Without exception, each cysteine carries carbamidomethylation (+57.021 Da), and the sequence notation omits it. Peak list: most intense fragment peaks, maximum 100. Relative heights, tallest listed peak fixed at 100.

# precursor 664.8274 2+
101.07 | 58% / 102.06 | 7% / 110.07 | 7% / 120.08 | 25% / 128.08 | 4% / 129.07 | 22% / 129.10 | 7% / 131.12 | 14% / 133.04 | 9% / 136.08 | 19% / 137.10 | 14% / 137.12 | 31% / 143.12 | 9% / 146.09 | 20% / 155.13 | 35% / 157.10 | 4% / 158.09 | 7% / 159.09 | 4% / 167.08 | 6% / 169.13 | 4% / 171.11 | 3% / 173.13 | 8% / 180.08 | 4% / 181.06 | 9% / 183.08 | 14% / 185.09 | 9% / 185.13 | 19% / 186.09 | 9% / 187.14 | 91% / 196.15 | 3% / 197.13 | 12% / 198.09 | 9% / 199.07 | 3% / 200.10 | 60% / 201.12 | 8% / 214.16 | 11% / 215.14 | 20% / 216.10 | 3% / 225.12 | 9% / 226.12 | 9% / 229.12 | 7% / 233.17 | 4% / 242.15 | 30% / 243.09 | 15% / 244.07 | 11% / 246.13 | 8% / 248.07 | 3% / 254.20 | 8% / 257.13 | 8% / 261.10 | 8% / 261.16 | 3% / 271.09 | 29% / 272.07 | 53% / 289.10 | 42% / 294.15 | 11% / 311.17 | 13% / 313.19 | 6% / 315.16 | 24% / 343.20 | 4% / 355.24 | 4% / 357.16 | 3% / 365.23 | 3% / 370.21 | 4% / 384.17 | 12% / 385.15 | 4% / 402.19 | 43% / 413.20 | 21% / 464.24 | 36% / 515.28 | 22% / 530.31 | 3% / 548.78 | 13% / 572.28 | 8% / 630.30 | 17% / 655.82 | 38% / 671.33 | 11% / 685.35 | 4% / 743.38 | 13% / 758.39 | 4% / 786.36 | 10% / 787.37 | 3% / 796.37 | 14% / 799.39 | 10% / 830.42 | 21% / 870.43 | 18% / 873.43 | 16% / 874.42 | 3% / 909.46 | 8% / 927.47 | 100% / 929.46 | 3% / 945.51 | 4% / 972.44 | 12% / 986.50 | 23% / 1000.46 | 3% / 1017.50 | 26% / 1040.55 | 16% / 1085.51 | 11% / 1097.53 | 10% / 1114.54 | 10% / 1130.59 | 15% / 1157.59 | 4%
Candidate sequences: {"QCLPSLDLSCK(+8.01)": "confident, 99%"}
PTMs: a heavy SILAC label on K11 | Elemental formula: C48[13C]6H93N13[15N]2O19S2 | Mass error: +3.5 ppm | Bonds covered: 9 of 10 | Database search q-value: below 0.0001 | Order not fixed by the main ion series: Q1-C2
Interpreted peaks:
a1: 101.07
imm(C(cam)): 133.04
y1-H2O: 137.12
y1: 155.13
a2: 261.10
b2-H2O: 271.09
b2-NH3: 272.07
b2: 289.10
y2: 315.16
b3-H2O: 384.17
b3-NH3: 385.15
b3: 402.19
int. PSLD: 413.20
y8²⁺: 464.24
y4: 515.28
y5: 630.30
prec-H2O²⁺: 655.82
y6: 743.38
b7-H2O: 796.37
y7: 830.42
b8-H2O: 909.46
b8: 927.47
y9: 1040.55

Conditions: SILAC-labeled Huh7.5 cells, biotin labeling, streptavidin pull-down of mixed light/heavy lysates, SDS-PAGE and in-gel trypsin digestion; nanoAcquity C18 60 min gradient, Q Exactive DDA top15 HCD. Conditions of this sample: organism: Homo sapiens; hepatitis C virus; strain: Huh7.5; material: cell lysate streptavidin pull-down; extract: biotinylated proteins, streptavidin enrichment, in-gel trypsin digest. Cleavage enzyme: trypsin. MS instrument: Q Exactive | fragmentation: HCD.